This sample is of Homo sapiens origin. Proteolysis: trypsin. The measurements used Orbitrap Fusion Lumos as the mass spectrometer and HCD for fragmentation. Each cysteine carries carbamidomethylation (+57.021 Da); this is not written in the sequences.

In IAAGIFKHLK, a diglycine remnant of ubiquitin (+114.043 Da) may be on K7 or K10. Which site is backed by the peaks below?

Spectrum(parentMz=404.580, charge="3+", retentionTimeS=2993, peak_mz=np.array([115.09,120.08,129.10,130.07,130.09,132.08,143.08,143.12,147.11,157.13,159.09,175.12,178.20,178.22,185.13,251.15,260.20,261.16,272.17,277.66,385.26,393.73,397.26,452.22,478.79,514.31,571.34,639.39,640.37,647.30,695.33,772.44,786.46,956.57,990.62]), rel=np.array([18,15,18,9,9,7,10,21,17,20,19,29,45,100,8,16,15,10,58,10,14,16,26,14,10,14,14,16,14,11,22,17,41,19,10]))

The ion evidence from y1 at 147.11, y2 at 260.20 and y3 at 397.26 matches a modified K7 and not a modification on K10. K7 carries the modification: IAAGIFK[GG]HLK.

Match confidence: 99%
Assignments: 120.08 imm F, 129.10 y1-H2O, 130.09 y1-NH3, 147.11 y1, 157.13 a2, 185.13 b2, 260.20 y2, 393.73 y5^2+, 397.26 y3, 478.79 y7^2+, 514.31 y8^2+, 639.39 y4, 786.46 y5, 956.57 y7